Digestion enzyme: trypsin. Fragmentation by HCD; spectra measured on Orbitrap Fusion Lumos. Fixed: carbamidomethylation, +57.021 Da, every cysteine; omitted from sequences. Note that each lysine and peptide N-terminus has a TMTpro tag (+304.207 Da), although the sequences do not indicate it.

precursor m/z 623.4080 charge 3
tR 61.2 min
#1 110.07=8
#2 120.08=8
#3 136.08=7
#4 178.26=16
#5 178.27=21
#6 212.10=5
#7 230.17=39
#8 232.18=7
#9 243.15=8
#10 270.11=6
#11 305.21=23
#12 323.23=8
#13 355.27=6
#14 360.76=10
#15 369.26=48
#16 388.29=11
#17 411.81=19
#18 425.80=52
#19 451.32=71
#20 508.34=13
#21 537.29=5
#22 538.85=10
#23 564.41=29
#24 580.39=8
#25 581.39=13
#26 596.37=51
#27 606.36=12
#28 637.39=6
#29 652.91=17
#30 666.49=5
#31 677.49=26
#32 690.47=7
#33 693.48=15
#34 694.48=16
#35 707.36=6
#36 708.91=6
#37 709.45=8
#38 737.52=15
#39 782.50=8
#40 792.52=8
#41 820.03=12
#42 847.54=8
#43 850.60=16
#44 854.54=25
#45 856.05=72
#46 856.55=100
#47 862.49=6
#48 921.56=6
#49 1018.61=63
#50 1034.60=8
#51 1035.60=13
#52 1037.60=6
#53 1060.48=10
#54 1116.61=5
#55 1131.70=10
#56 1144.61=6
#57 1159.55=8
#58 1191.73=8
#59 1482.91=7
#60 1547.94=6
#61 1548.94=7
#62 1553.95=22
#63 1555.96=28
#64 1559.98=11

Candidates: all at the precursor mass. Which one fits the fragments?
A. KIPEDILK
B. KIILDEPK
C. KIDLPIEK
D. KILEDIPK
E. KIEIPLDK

KIPEDILK (A).

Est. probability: 99%
Matched peaks:
m/z 305.21: intact tag
m/z 369.26: b1(2+)
m/z 425.80: b2(2+)
m/z 451.32: y1
m/z 538.85: b4(2+)
m/z 564.41: y2
m/z 596.37: b5(2+)
m/z 652.91: b6(2+)
m/z 677.49: y3
m/z 709.45: b7(2+)
m/z 737.52: b1
m/z 792.52: y4
m/z 850.60: b2
m/z 921.56: y5
m/z 1018.61: y6
m/z 1131.70: y7
m/z 1191.73: b5